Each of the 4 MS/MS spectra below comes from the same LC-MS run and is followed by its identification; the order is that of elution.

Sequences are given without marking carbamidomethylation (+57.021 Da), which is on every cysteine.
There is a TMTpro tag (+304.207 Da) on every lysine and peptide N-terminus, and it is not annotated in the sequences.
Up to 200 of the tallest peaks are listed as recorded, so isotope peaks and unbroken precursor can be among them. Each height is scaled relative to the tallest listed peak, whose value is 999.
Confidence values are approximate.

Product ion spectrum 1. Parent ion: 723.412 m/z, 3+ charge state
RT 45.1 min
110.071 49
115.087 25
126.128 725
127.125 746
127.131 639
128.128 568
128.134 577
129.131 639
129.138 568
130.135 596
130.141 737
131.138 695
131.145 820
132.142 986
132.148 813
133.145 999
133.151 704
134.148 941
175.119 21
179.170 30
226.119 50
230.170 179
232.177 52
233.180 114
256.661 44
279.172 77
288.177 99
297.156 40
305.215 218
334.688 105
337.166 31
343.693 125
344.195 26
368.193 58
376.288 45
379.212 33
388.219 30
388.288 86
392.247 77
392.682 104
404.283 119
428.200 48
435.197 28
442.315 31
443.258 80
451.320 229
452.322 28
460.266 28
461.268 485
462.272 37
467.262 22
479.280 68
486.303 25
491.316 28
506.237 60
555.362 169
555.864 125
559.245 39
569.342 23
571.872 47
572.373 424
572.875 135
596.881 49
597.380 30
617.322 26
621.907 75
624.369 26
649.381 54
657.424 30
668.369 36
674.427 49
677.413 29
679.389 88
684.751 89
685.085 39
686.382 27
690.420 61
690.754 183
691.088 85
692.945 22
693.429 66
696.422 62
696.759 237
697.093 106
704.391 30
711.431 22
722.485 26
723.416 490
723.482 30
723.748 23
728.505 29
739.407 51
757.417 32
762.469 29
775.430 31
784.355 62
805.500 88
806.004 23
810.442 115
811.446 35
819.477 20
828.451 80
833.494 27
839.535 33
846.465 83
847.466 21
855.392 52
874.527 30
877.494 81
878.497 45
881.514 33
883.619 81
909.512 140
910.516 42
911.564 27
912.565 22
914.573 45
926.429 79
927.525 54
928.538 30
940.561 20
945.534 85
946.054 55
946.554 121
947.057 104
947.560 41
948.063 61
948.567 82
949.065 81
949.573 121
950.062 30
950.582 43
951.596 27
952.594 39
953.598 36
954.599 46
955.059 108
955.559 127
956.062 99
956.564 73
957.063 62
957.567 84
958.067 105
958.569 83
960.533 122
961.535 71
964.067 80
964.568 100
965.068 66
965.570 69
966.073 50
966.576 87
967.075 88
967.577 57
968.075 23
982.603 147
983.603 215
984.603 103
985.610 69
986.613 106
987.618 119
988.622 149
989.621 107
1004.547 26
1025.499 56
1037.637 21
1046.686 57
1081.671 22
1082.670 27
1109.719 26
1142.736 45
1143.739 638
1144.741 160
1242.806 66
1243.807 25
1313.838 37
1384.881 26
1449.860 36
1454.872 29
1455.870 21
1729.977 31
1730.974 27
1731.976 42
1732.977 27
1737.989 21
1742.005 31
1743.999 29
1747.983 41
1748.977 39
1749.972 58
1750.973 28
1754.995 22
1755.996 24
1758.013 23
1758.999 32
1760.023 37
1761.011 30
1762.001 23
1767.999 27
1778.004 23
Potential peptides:
* SS[Phospho]PQAAVPYKK	99%
Elemental formula: C77[13C]21H162N17[15N]6O28P | Monoisotopic mass: 2167.2224 Da | Organism: Homo sapiens | Neutral mass: 2167.214 Da
Explained peaks:
tag reporter 126.128
tag reporter 127.125
tag reporter 127.131
tag reporter 128.128
tag reporter 128.134
tag reporter 129.131
tag reporter 129.138
tag reporter 130.135
tag reporter 130.141
tag reporter 131.138
tag reporter 131.145
tag reporter 132.142
tag reporter 132.148
tag reporter 133.145
tag reporter 133.151
tag reporter 134.148
internal-PQA 297.156
intact tag 305.215
internal-PQAA 368.193
b1 392.247
y2^2+ 442.315
y1 451.320
y1 M+1 452.322
b2-H3PO4 461.268
b2-H3PO4 M+1 462.272
internal-PQAAV 467.262
b2 559.245
y4^2+ 572.373
y4^2+ M+1 572.875
y5^2+ 621.907
y6^2+ 657.424
b4-H3PO4 686.382
parent-H3PO4^3+ 690.754
parent-H3PO4^3+ M+1 691.088
y7^2+ 692.945
internal-PYK 693.429
parent^3+ 723.416
parent^3+ M+1 723.748
b5-H3PO4 757.417
b4 784.355
y9^2+ 805.500
y9^2+ M+1 806.004
b6-H3PO4 828.451
b5 855.392
y2 883.619
b6 926.429
b7-H3PO4 927.525
b7 1025.499
y3 1046.686
y4 1143.739
y4 M+1 1144.741
y5 1242.806
y5 M+1 1243.807
y6 1313.838
y7 1384.881

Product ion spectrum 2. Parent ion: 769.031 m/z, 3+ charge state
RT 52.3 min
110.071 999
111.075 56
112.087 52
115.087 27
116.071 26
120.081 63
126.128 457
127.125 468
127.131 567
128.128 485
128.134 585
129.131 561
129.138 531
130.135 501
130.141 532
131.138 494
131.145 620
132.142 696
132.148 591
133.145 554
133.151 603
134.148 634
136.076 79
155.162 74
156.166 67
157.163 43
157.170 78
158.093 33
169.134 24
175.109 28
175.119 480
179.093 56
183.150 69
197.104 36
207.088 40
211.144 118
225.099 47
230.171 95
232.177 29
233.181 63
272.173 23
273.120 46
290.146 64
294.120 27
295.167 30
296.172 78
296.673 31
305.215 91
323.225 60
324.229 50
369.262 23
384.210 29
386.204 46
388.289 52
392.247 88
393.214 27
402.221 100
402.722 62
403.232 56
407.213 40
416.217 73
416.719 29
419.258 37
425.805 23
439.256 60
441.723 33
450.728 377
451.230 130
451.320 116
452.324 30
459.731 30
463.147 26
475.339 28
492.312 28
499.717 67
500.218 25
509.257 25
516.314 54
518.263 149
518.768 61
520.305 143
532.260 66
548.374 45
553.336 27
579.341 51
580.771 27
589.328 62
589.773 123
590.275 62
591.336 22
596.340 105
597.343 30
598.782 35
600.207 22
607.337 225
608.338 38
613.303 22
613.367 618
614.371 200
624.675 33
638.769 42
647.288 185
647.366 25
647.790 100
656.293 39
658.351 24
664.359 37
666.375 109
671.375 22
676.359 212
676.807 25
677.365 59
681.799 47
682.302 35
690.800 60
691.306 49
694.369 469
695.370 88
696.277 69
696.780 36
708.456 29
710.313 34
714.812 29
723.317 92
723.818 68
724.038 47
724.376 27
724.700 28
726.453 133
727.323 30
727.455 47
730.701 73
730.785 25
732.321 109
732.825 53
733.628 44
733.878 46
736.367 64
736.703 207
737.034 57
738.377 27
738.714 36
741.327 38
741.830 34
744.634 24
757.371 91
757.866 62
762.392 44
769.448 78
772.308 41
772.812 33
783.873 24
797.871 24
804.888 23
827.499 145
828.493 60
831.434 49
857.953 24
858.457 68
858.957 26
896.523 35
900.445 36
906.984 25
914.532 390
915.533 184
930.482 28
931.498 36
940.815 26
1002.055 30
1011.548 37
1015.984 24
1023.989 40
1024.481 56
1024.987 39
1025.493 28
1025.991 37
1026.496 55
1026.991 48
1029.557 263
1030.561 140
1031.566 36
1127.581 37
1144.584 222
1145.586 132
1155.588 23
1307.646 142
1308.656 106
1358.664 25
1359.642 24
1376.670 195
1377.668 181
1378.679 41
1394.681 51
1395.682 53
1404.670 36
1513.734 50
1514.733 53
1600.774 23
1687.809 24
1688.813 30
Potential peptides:
* SQSSHS[Phospho]YDDSTLPLIDR	99%
Elemental formula: C88[13C]7H151N24[15N]2O38P | Monoisotopic mass: 2304.0596 Da | Organism: Homo sapiens | Neutral mass: 2304.071 Da
Explained peaks:
immonium H 110.071
immonium H M+1 111.075
immonium R-NH3 112.087
tag reporter 126.128
tag reporter 127.125
tag reporter 127.131
tag reporter 128.128
tag reporter 128.134
tag reporter 129.131
tag reporter 129.138
tag reporter 130.135
tag reporter 130.141
tag reporter 131.138
tag reporter 131.145
tag reporter 132.142
tag reporter 132.148
tag reporter 133.145
tag reporter 133.151
tag reporter 134.148
immonium Y 136.076
y1-NH3 158.093
y1 175.119
internal-LP-CO 183.150
internal-SH-CO 197.104
internal-SH-H2O 207.088
internal-LP 211.144
internal-SH 225.099
y2-NH3 273.120
y2 290.146
intact tag 305.215
internal-LPL 324.229
y3-NH3 386.204
b1 392.247
y3 403.232
b5-H2O^2+ 407.213
b5^2+ 416.217
b5^2+ M+1 416.719
internal-PLID 439.256
b6-H3PO4^2+ 450.728
b6-H3PO4^2+ M+1 451.230
a2 492.312
b6^2+ 499.717
b6^2+ M+1 500.218
y4 516.314
b2 520.305
b7-H3PO4^2+ 532.260
a3 579.341
b3-H2O 589.328
b8-H3PO4^2+ 589.773
b8-H3PO4^2+ M+1 590.275
y5-NH3 596.340
y5-NH3 M+1 597.343
b3 607.337
b3 M+1 608.338
y5 613.367
y5 M+1 614.371
b8^2+ 638.769
b9-H3PO4^2+ 647.288
b9-H3PO4^2+ M+1 647.790
a4 666.375
b4-H2O 676.359
b4-H2O M+1 677.365
b10-H3PO4^2+ 690.800
b10-H3PO4^2+ M+1 691.306
b4 694.369
b4 M+1 695.370
b9^2+ 696.277
b9^2+ M+1 696.780
y6 726.453
y6 M+1 727.455
b10-H2O^2+ 730.785
parent-H3PO4^3+ 736.367
b11-H3PO4^2+ 741.327
b11-H3PO4^2+ M+1 741.830
y13-H3PO4^2+ 757.371
y13-H3PO4^2+ M+1 757.866
b12-H3PO4^2+ 797.871
y7 827.499
b5 831.434
y8-H2O 896.523
b6-H3PO4 900.445
y8 914.532
y8 M+1 915.533
y9-H2O 1011.548
y9 1029.557
y9 M+1 1030.561
y9 M+2 1031.566
y10 1144.584
y10 M+1 1145.586
y11 1307.646
y11 M+1 1308.656
y12-H3PO4 1376.670
y12-H3PO4 M+1 1377.668
y12-H3PO4 M+2 1378.679
y13-H3PO4 1513.734
y13-H3PO4 M+1 1514.733
y14-H3PO4 1600.774

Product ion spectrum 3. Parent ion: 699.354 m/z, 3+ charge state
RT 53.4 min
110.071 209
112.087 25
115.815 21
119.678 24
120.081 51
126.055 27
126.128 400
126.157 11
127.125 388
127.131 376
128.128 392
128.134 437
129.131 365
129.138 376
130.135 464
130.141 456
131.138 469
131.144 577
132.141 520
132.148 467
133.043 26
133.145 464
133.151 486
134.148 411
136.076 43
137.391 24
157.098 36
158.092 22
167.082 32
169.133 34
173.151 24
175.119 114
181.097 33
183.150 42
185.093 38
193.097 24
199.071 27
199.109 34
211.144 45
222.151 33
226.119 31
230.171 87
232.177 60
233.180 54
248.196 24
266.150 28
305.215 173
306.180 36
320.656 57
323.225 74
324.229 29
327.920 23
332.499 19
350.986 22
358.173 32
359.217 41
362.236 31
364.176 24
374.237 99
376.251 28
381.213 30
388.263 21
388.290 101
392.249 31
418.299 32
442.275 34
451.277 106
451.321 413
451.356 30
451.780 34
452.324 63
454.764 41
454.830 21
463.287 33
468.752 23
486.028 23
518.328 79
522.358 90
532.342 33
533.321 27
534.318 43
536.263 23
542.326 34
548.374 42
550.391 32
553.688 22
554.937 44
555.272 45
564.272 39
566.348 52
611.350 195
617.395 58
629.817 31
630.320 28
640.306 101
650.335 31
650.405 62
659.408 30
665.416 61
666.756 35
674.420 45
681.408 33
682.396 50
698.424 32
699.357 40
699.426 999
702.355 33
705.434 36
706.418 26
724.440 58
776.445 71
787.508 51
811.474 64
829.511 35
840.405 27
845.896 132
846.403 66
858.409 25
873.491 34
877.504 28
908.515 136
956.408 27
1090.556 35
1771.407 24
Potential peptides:
* S[Phospho]PACSSLTPSLCK	99%
Elemental formula: C73[13C]14H149N18[15N]4O30PS2 | Monoisotopic mass: 2095.0340 Da | Organism: Homo sapiens | Neutral mass: 2095.040 Da
Explained peaks:
tag reporter 126.128
tag reporter 127.125
tag reporter 127.131
tag reporter 128.128
tag reporter 128.134
tag reporter 129.131
tag reporter 129.138
tag reporter 130.135
tag reporter 130.141
tag reporter 131.138
tag reporter 131.144
tag reporter 132.141
tag reporter 132.148
immonium C(cam) 133.043
tag reporter 133.145
tag reporter 133.151
tag reporter 134.148
intact tag 305.215
y2^2+ 306.180
y1 451.321
y1 M+1 452.324
y5^2+ 454.764
b3-H3PO4 542.326
y2 611.350
b3 640.306
parent^3+ 699.357
b4-H3PO4 702.355
y3 724.440
y4 811.474
y5 908.515
b6-H2O 956.408
b8-H3PO4 1090.556

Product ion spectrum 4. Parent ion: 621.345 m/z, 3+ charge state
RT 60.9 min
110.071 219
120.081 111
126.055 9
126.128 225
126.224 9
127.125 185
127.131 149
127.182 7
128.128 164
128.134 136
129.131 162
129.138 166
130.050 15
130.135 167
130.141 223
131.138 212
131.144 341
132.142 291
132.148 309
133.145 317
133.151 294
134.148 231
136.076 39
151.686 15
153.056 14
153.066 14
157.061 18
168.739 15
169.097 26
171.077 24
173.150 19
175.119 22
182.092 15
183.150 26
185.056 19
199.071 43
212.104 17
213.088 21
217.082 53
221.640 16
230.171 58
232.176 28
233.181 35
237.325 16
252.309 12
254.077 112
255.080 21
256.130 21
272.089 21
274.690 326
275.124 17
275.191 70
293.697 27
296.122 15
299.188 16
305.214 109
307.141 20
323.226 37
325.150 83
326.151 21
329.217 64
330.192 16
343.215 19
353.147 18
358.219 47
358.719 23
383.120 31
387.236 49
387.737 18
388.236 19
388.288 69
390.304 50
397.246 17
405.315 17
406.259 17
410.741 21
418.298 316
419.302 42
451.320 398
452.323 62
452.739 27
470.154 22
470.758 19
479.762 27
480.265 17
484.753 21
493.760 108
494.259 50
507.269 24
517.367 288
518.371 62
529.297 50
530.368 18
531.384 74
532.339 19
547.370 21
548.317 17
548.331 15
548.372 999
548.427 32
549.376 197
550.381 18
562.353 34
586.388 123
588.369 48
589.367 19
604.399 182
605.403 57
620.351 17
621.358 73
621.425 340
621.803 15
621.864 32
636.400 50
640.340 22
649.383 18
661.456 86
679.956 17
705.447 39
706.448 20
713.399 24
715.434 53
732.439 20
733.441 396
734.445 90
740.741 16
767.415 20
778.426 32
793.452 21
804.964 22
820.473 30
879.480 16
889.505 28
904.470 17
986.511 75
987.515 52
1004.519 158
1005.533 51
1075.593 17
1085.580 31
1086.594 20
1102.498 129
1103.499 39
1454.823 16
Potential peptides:
* LVSESS[Phospho]DVLPK	98%
Elemental formula: C67[13C]14H139N14[15N]4O28P | Monoisotopic mass: 1861.0095 Da | Organism: Homo sapiens | Neutral mass: 1861.013 Da
Explained peaks:
tag reporter 126.128
tag reporter 127.125
tag reporter 127.131
tag reporter 128.128
tag reporter 128.134
tag reporter 129.131
tag reporter 129.138
tag reporter 130.135
tag reporter 130.141
tag reporter 131.138
tag reporter 131.144
tag reporter 132.142
tag reporter 132.148
tag reporter 133.145
tag reporter 133.151
tag reporter 134.148
internal-SE-H2O 199.071
internal-SE 217.082
y2^2+ 274.690
y2^2+ M+1 275.191
intact tag 305.214
a1 390.304
b1 418.298
b1 M+1 419.302
y1 451.320
y1 M+1 452.323
b2 517.367
b2 M+1 518.371
y2 548.372
y2 M+1 549.376
y2 M+2 550.381
b3-H2O 586.388
b3 604.399
b3 M+1 605.403
y3 661.456
a4 705.447
a4 M+1 706.448
b4-H2O 715.434
b4 733.441
b4 M+1 734.445
b5 820.473
b7-H3PO4 1004.519
b7 1102.498
b7 M+1 1103.499

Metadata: The origin of the sample is Homo sapiens. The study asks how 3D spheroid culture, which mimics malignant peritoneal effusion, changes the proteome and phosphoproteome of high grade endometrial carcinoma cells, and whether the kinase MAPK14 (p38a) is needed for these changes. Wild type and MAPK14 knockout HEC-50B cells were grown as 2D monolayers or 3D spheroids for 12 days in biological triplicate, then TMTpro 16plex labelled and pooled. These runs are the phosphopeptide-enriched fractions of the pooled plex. Digestion: trypsin. The spectra come from Orbitrap Exploris 480, and fragmentation was by HCD.